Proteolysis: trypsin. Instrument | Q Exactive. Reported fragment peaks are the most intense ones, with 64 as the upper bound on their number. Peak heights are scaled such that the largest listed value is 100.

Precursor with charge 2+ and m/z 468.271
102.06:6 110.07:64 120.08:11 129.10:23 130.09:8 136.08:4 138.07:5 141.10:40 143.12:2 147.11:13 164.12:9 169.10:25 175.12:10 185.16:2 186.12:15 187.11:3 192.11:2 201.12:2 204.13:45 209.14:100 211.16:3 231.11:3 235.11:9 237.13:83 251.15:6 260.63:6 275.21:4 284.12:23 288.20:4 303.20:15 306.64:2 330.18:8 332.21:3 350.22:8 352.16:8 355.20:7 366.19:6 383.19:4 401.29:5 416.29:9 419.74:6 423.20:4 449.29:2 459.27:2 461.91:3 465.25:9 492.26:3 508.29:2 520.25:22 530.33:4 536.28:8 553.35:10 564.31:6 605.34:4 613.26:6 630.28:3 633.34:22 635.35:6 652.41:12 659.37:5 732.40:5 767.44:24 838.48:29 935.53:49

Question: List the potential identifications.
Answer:
1) PADVHLVGK [99%]

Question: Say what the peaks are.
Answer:
  147.11 y1
  204.13 y2
  303.20 y3
  416.29 y4
  553.35 y5
  652.41 y6
  767.44 y7
  838.48 y8
  419.74 y8++
  169.10 b2
  284.12 b3
  383.19 b4
  520.25 b5
  260.63 b5++
  633.34 b6
  732.40 b7
  129.10 y1-H2O
  130.09 y1-NH3
  186.12 y2-H2O
  187.11 y2-NH3
  141.10 a2
  355.20 a4
  492.26 a5
  605.34 a6
  459.27 parent-H2O++
  935.53 parent
  209.14 internal VH-CO
  237.13 internal VH
  251.15 internal HL
  350.22 internal VHL
  352.16 internal DVH
  423.20 internal ADVH
  449.29 internal VHLV
  465.25 internal DVHL
  110.07 immonium H

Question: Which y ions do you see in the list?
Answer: y1, y2, y3, y4, y5, y6, y7 and y8.

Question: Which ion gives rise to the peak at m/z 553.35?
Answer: The signal at m/z 553.35 is annotated y5: the last 5 residues (HLVGK), charge 1+.